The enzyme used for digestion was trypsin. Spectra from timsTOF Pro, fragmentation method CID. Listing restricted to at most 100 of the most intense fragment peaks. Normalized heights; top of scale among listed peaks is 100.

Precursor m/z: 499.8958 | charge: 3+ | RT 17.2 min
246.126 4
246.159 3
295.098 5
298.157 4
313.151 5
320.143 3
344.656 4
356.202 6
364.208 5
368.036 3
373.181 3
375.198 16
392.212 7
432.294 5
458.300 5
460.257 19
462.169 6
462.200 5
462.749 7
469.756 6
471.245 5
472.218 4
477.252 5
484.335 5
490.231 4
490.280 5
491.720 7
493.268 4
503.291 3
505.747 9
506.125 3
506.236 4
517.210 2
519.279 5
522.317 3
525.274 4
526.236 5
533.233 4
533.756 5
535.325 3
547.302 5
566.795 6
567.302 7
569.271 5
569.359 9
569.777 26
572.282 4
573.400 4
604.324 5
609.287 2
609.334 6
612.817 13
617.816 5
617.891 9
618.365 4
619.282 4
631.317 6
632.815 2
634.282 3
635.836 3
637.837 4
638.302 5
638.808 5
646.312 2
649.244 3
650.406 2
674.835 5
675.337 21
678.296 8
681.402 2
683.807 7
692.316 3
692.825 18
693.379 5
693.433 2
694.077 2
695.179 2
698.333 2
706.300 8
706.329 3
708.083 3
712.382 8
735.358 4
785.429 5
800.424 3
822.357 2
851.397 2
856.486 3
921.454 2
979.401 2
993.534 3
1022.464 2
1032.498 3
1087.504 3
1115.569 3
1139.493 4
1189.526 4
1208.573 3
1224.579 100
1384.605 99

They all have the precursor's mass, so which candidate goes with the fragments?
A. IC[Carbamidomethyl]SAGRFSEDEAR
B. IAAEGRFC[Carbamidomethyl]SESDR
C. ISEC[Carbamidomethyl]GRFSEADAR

It is A, IC[Carbamidomethyl]SAGRFSEDEAR. A count of matched b and y ions gives 8 for A, 1 for B and 2 for C.

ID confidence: confident
Explained peaks: y11 1224.579; y12 1384.605; y3 375.198; y6 706.300; y12-H2O++ 683.807; y10++ 569.271; y9++ 533.756; y4 490.231; y6-H2O++ 344.656; y4-H2O 472.218; a2 246.126; y5 619.282; y2 246.159